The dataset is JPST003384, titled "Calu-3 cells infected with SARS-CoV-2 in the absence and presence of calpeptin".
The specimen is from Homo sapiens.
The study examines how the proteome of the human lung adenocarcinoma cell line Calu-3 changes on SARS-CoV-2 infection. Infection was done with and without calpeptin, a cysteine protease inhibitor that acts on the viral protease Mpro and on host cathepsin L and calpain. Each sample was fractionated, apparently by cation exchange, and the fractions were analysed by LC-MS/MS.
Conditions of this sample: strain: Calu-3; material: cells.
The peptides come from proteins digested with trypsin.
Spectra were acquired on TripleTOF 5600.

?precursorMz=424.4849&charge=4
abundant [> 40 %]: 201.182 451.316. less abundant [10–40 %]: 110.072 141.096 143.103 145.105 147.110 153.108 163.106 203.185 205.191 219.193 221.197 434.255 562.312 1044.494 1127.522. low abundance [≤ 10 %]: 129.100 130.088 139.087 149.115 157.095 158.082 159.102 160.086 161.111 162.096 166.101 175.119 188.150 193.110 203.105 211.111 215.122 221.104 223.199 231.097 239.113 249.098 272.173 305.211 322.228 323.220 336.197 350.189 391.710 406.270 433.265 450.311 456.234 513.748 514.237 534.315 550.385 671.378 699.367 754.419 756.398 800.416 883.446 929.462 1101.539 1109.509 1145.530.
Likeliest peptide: (itraq8)-EQHTEDTVK(itraq8)
Confidence in the match: secure
Calculated mass: 1693.9096 Da; Precursor error: +0.5 ppm; Intensity explained: 50%; Bond coverage: 8 of 8; From protein: Leucine-rich repeat flightless-interacting protein 1 (LRRFIP1, Q32MZ4); Position in protein: 324-332; Protein's organism: Homo sapiens; Measured neutral mass: 1693.910 Da; Residues the ladder does not order: none
Fragment assignments: {"y1": 451.32, "b2": 562.31, "b1": 434.26, "imm. H": 110.07, "b6": 1044.49, "b7-H2O": 1127.52, "intact tag": 305.21, "b7": 1145.53, "b3": 699.37, "int(HT-H2O)": 221.10, "b3++": 350.19, "b4": 800.42, "b4-H2O++": 391.71, "a3": 671.38, "b6-H2O++": 513.75, "a2": 534.32, "int(TE)": 231.10, "b5": 929.46, "b6-NH3++": 514.24, "b5-H2O++": 456.23, "int(HT)": 239.11, "y2": 550.39}